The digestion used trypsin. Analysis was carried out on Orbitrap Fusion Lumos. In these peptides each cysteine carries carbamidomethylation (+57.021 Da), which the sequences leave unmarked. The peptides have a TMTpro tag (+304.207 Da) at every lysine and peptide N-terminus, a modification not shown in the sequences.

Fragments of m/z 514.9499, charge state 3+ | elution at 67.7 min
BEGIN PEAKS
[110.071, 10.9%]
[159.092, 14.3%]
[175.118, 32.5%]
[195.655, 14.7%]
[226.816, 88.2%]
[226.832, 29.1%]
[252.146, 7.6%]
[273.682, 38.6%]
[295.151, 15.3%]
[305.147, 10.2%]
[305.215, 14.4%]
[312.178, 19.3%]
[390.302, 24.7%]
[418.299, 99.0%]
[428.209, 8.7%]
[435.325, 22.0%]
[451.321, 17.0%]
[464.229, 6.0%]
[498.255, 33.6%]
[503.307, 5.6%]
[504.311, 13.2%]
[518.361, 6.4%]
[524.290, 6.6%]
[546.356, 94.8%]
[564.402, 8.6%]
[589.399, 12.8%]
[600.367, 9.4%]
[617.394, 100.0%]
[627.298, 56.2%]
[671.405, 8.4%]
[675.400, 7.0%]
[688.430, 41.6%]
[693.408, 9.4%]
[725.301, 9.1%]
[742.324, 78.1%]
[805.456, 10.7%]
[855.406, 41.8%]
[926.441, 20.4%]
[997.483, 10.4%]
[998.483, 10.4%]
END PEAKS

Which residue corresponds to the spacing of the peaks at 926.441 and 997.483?
The spacing of 71.042 matches alanine (A), whose residue mass is 71.037.

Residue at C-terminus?
Arginine, i.e. R.

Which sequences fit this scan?
IQAALDEWHR
Certainty: confident

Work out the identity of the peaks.
imm(H) 110.07; imm(W) 159.09; y1 175.12; y2-NH3 295.15; y4-H2O²⁺ 305.15; intact tag 305.22; y2 312.18; a1 390.30; b1 418.30; y6²⁺ 428.21; y3 498.26; a2 518.36; b2 546.36; a3 589.40; b3-NH3 600.37; b3 617.39; y4 627.30; b4-NH3 671.41; b4 688.43; y5-NH3 725.30; y5 742.32; y6 855.41; y7 926.44; y8 997.48; y8 13C 998.48

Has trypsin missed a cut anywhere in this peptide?
No, none.

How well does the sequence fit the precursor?
theoretical_mz=514.9498; error=+0.2 ppm.

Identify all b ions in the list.
b1, b2, b3 and b4.